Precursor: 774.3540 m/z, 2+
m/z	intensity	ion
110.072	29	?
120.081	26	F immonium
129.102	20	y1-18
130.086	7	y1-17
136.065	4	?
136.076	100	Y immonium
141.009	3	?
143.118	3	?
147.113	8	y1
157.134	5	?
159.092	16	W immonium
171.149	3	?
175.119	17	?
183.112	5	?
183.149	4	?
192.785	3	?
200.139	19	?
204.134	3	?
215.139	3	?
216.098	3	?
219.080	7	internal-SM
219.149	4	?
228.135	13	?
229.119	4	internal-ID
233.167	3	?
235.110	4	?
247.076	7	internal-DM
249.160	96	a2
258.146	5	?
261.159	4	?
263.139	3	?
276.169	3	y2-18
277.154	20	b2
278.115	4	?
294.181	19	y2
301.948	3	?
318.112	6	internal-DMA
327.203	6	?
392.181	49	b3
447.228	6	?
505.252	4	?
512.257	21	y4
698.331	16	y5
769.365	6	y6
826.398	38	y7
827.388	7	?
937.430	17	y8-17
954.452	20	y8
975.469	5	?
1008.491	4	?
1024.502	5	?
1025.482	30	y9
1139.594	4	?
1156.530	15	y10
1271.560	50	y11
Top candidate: YIDMAQGAWSMFK
Confidence: very strong
Theoretical neutral mass: 1546.6949 Da
Precursor mass error: -0.9 ppm
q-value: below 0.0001
From protein: DUF1428 domain-containing protein (Pden_2327, A1B4H4)
Taxon: Paracoccus denitrificans
Precursor neutral mass: 1546.693 Da

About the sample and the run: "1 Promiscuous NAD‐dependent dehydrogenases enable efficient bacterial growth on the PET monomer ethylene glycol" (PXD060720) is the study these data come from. Organism(s): Paracoccus denitrificans SD1. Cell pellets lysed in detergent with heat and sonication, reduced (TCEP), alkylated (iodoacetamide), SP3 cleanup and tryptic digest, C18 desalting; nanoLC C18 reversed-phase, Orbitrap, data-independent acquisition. Conditions of this sample: material: cells. Proteolysis was carried out with trypsin. Instrument and fragmentation method: Orbitrap Exploris 480, HCD.